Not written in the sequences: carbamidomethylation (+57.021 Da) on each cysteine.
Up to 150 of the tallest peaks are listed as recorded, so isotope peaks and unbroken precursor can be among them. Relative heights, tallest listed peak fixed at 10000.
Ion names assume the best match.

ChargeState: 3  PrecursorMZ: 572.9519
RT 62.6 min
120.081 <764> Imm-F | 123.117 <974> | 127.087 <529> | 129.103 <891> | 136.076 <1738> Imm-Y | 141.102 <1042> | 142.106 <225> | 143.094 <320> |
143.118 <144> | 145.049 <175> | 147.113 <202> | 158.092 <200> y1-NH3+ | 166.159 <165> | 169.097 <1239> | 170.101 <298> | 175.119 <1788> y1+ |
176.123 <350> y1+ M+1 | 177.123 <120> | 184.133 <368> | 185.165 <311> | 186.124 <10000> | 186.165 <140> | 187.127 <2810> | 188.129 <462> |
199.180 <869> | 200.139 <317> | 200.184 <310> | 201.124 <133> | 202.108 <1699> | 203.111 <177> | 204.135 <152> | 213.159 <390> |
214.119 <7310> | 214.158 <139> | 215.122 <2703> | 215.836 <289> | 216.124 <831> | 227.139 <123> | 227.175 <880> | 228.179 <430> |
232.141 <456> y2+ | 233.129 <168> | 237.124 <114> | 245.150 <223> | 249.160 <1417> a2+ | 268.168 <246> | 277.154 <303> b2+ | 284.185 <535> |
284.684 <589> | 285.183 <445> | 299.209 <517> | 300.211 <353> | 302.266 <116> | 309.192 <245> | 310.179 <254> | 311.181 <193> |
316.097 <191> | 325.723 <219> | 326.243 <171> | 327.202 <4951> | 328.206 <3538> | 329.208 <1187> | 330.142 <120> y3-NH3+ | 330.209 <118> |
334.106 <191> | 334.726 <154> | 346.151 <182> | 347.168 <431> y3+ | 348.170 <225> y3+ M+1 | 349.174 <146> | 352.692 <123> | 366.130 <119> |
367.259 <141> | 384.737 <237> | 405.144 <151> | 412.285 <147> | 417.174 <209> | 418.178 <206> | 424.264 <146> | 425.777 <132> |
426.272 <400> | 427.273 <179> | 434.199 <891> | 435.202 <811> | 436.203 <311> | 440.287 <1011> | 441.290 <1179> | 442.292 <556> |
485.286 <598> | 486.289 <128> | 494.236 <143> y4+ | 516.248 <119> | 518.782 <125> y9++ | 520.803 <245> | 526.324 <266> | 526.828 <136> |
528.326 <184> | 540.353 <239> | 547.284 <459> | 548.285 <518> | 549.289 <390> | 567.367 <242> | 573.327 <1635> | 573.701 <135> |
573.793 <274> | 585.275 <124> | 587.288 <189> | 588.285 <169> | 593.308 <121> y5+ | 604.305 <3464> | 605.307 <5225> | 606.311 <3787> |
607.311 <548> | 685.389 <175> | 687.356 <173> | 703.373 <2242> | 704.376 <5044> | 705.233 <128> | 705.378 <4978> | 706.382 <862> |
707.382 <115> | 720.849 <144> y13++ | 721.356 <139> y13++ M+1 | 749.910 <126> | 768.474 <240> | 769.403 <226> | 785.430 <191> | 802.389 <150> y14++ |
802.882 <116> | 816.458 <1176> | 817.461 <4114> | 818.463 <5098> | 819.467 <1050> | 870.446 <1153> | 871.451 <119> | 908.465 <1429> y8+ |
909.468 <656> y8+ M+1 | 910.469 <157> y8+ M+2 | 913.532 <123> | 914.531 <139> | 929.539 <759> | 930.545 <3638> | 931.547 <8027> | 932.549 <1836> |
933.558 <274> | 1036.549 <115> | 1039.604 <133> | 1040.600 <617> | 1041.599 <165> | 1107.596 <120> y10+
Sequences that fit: {"IYDSMAKPAFVFDGR": 0.90}
Chemical formula: C79H117N19O22S; Precursor mass error: -0.1 ppm; Explained intensity: 8%; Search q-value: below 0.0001; Species: Ectocarpus siliculosus; Precursor neutral mass: 1715.834 Da
Probably co-isolated: NVLLVGLSGDR, charge 2, m/z 571.83; its peaks: b2+ 214.119, b3+ 327.202, y4+ 434.199, b4+ 440.287, y5+ 547.284, y6+ 604.305, y7+ 703.373, y8+ 816.458, y9+ 929.539

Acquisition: The analysed material came from Ectocarpus siliculosus. Sample conditions: strain: Ec32; material: histones from isolated nuclei; extract: acid-extracted histones, SDS-PAGE gel band, protease digest. The digest was prepared with trypsin. The mass spectrometer used was Q Exactive HF-X, with HCD as the fragmentation method.